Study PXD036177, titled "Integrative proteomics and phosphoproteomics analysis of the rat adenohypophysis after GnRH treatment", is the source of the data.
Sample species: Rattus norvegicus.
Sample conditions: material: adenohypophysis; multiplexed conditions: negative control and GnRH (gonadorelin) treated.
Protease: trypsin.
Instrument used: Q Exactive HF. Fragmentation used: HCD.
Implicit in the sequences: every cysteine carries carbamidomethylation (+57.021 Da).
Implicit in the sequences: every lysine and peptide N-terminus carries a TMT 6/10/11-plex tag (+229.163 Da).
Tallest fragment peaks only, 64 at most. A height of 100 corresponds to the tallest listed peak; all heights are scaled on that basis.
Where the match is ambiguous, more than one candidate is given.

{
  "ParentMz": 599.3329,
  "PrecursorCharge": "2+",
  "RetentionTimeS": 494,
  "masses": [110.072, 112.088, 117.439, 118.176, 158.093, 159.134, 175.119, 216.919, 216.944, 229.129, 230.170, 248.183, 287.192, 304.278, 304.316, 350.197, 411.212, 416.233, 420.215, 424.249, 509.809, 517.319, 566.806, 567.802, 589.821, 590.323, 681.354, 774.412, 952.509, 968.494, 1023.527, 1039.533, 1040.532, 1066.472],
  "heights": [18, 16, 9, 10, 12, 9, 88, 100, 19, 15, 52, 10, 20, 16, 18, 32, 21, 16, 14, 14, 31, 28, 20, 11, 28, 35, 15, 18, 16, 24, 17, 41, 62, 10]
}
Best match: GHQEASLAR, probability 0.99
Elemental formula: C47[13C]4H85N16[15N]O16; Calculated monoisotopic mass: 1196.6465 Da; Error: +4.0 ppm; Matched intensity: 41%; Protein match: Emopamil binding protein-like (Predicted), isoform CRA_a (Ebpl, A6K6B7); Organism: Rattus norvegicus; Precursor neutral mass: 1196.651 Da
Fragment assignments: 110.072 Imm-H, 112.088 Imm-R-NH3, 158.093 y1-NH3, 175.119 y1, 229.129 y2-NH3, 230.170 cleaved tag, 287.192 b1, 411.212 b6-H2O++, 420.215 b6++, 424.249 b2, 590.323 precursor-H2O++, 681.354 b4, 774.412 y7, 952.509 b7